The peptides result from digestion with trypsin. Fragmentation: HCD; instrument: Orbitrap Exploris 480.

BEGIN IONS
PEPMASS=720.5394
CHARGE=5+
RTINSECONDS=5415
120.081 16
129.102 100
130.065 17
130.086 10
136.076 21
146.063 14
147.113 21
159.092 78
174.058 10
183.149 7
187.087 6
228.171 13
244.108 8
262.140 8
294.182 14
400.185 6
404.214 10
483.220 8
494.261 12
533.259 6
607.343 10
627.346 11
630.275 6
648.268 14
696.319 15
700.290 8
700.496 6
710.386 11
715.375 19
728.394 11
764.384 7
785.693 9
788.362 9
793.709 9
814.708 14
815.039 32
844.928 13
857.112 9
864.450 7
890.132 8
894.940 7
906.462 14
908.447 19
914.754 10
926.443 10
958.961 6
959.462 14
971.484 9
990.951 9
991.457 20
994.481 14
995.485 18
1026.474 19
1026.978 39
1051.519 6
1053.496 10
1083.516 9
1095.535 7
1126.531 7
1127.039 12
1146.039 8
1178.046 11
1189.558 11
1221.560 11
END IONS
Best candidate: KVPTSNTEGGWSCSLAEYIRHNDM[+15.9949]PIYEAADK (0.99)
Modified residues: oxidation on M24
Calculated mass: 3597.6504 Da
Matched intensity: 68%
Bond coverage: 19 of 31
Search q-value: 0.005
Observed mass: 3597.661 Da
Order not fixed by the main ion series: K1-V2, P3-N6, S14-L15, Y18-I19, R20-D23, P25-I26
Peak identities:
y1-18: 129.102
y1-17: 130.086
imm(Y): 136.076
y1: 147.113
imm(W): 159.092
b2: 228.171
GW internal: 244.108
y2: 262.140
PTSN internal: 400.185
y4: 404.214
y5: 533.259
b6: 627.346
PTSNTE internal: 630.275
y6: 696.319
b7-18: 710.386
b7: 728.394
y20^3: 785.693
y13^2: 788.362
y21^3: 814.708
y21^3 iso1: 815.039
y8: 906.462
y24^3: 914.754
y15^2: 926.443
y16-64^2: 958.961
b10: 971.484
y16^2: 990.951
y26^3: 991.457
y17-64^2: 994.481
y17^2: 1026.474
y17^2 iso1: 1026.978
y9: 1053.496
y19^2: 1126.531
y19^2 iso1: 1127.039
y20-64^2: 1146.039
y20^2: 1178.046
y21-64^2: 1189.558
y21^2: 1221.560